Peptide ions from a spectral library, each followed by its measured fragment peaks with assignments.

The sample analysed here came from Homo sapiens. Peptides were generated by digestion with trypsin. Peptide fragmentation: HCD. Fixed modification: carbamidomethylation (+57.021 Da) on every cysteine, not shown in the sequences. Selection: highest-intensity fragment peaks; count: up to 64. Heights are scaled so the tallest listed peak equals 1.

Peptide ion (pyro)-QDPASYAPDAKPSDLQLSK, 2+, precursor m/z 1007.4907
129.102 [0.32] y1-H2O
130.086 [0.10] y1-NH3
136.075 [0.09] immonium Y
141.102 [0.07] int(PA-CO)
147.113 [0.16] y1
169.097 [0.10] int(PA)
199.108 [0.06]
200.139 [0.09] int(AK)
213.086 [0.12] int(DP)
216.134 [0.08] y2-H2O
228.134 [0.19]
234.144 [0.38] y2
238.118 [0.51] int(PAS-H2O)
242.149 [0.08] int(LQ)
251.102 [0.06] int(SY)
252.133 [0.05]
256.129 [0.22] int(PAS)
284.124 [0.26] int(DPA)
300.120 [0.05] int(PSD)
322.139 [0.05] int(ASY)
324.118 [0.67] b3
347.228 [0.22] y3
355.160 [0.09] int(APDA)
367.160 [0.13] a4
373.186 [0.06]
394.209 [0.07]
395.155 [1.00] b4
401.182 [0.08]
412.221 [0.25] int(PDAK)
413.214 [0.07]
454.192 [0.19] a5
458.264 [0.05] y4-NH3
464.177 [0.93] b5-H2O
475.265 [0.07]
482.187 [0.49] b5
483.198 [0.08]
483.255 [0.08]
490.230 [0.10] int(PASYA)
541.260 [0.11] int(PSDLQ)
588.371 [0.19] y5
599.246 [0.16]
627.240 [0.68] b6-H2O
645.246 [0.07] b6
649.850 [0.24] y12²⁺
654.354 [0.07]
685.368 [0.16] y13²⁺
711.324 [0.07]
716.286 [0.13] b7
810.420 [0.08] y15²⁺
824.416 [0.09]
887.481 [0.87] y8
894.461 [0.16] y17²⁺
952.474 [0.12]
1015.583 [0.13] y9
1023.515 [0.06]
1065.554 [0.11]
1086.612 [0.29] y10
1152.583 [0.08]
1201.642 [0.07] y11
1280.683 [0.08] y12-H2O
1281.667 [0.07] y12-NH3
1298.692 [0.84] y12
1369.733 [0.24] y13
1532.789 [0.06] y14
Est. probability: 99%

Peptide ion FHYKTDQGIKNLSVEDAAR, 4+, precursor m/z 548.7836
102.055 [0.09] immonium E
110.071 [0.25] immonium H
115.087 [0.05]
116.070 [0.05]
120.081 [0.33] immonium F
123.516 [0.05]
129.102 [0.50]
136.075 [0.25] immonium Y
143.117 [0.06]
166.061 [0.06]
175.119 [0.32] y1
200.139 [0.08] int(NL-CO)
201.123 [0.07] int(LS)
228.134 [0.06] int(NL)
246.155 [0.09] y2
257.139 [0.09] a2
268.108 [0.24]
285.134 [0.62] b2
292.163 [0.05] int(YK)
317.191 [0.37] y3
361.218 [0.08]
396.684 [0.06] b6²⁺
432.219 [0.75] y4
448.197 [0.18] b3
473.257 [0.19]
490.263 [0.29]
493.839 [0.08]
493.967 [0.09]
494.127 [0.08]
502.266 [0.09]
502.602 [0.21]
502.943 [0.06]
505.596 [0.06]
505.924 [0.10] y14³⁺
511.598 [0.09] b13³⁺
523.944 [0.08]
529.618 [0.07]
530.522 [0.05]
541.671 [0.06]
543.248 [0.06] y5-H2O
544.276 [0.05] p-H2O⁴⁺
544.532 [0.06] p-NH3⁴⁺
544.775 [0.06]
561.262 [1.00] y5
567.318 [0.05]
589.327 [0.22]
610.317 [0.07]
630.664 [0.06]
636.660 [0.16] y17³⁺
660.327 [0.54] y6
667.332 [0.06]
693.334 [0.06]
695.863 [0.09]
706.351 [0.09]
709.386 [0.06]
716.333 [0.07]
747.361 [0.31] y7
758.377 [0.09] y14²⁺
766.896 [0.08] b13²⁺
767.398 [0.24]
792.359 [0.06] b6
809.414 [0.06]
1201.367 [0.05]
1790.173 [0.06]
Est. probability: 99%

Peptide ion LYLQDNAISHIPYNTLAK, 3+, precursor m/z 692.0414
110.072 [0.12] immonium H
119.050 [0.05]
120.082 [0.16]
129.103 [0.26] y1-H2O
130.087 [0.06] y1-NH3
136.077 [0.94] immonium Y
147.114 [0.09] y1
175.121 [0.11]
183.151 [0.07] int(IP-CO)
200.141 [0.08] y2-H2O
201.125 [0.05] y2-NH3
211.146 [0.05] int(IP)
218.151 [0.09] y2
225.100 [0.06] int(SH)
230.079 [0.08] int(DN)
235.085 [0.08]
235.120 [0.06]
242.152 [0.08] int(LQ)
244.095 [0.05] int(QD)
246.158 [0.05]
249.162 [1.00] a2
277.156 [0.40] b2
288.206 [0.08]
299.174 [0.05] int(NAI)
301.116 [0.11] int(DNA)
322.099 [0.07]
331.237 [0.05] y3
338.184 [0.08] int(ISH)
341.112 [0.08]
375.167 [0.12] int(PYN)
412.150 [0.12]
432.287 [0.05] y4
458.205 [0.07]
476.218 [0.05] int(PYNT)
525.235 [0.06]
542.260 [0.05]
561.305 [0.06]
571.293 [0.08]
589.303 [0.07] int(PYNTL)
638.294 [0.06]
642.330 [0.05]
643.319 [0.06]
660.336 [0.07] int(PYNTLA)
695.361 [0.11]
731.321 [0.05]
748.346 [0.05]
749.332 [0.07]
751.376 [0.07]
760.430 [0.05]
788.436 [0.08] y7-H2O
792.428 [0.05]
806.446 [0.85] y7
834.427 [0.06] y15-NH3²⁺
842.427 [0.05]
861.428 [0.05]
862.417 [0.09]
879.444 [0.08]
880.436 [0.06]
899.495 [0.06] y16²⁺
919.533 [0.15] y8
992.526 [0.10]
994.539 [0.08]
1056.586 [0.08] y9
1143.626 [0.18] y10
Est. probability: 99%

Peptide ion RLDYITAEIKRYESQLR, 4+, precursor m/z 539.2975
120.081 [0.11]
129.102 [0.06]
136.076 [0.12] immonium Y
145.097 [0.03] int(TA-CO)
147.113 [0.03]
167.057 [0.01]
173.092 [0.04] int(TA)
175.119 [0.05] y1
215.140 [0.01] int(IT)
233.164 [0.05]
261.160 [0.04]
264.981 [0.01]
299.062 [0.03]
300.063 [0.05]
301.060 [0.08]
302.136 [0.02] int(TAE)
302.184 [0.02]
306.992 [0.05]
317.191 [0.03]
372.706 [0.06] b6-H2O²⁺
381.711 [0.06] b6²⁺
385.220 [0.37] b3
398.233 [0.05] y9³⁺
408.225 [0.01] b7-H2O²⁺
415.266 [0.04]
418.036 [0.03]
435.243 [0.07]
441.247 [0.02] y10³⁺
454.973 [0.03]
464.921 [0.08] y11³⁺
465.261 [0.07]
476.255 [0.04] y7²⁺
492.607 [0.02]
498.607 [0.15] y12³⁺
503.297 [0.05] y4
506.108 [0.02]
520.286 [0.03] a4
531.791 [0.02] y8-NH3²⁺
534.795 [0.08] p-H2O⁴⁺
535.046 [0.12] p-NH3⁴⁺
548.283 [0.84] b4
587.352 [0.02]
596.845 [0.26] y9²⁺
633.375 [0.06] a5
652.360 [0.04] y10-H2O²⁺
652.856 [0.05] y10-NH3²⁺
661.366 [0.72] b5
677.841 [0.02]
688.373 [0.04] y11-NH3²⁺
696.884 [0.67] y11²⁺
718.388 [0.02]
725.398 [0.03]
738.404 [0.07] y12-H2O²⁺
738.901 [0.10] y12-NH3²⁺
744.407 [0.07] b6-H2O
747.408 [1.00] y12²⁺
748.547 [0.01]
762.413 [0.06] b6
785.395 [0.03]
795.407 [0.04] y6
803.950 [0.02] y13²⁺
805.458 [0.02] a7
833.448 [0.04] b7
962.499 [0.05] b8
Est. probability: 99%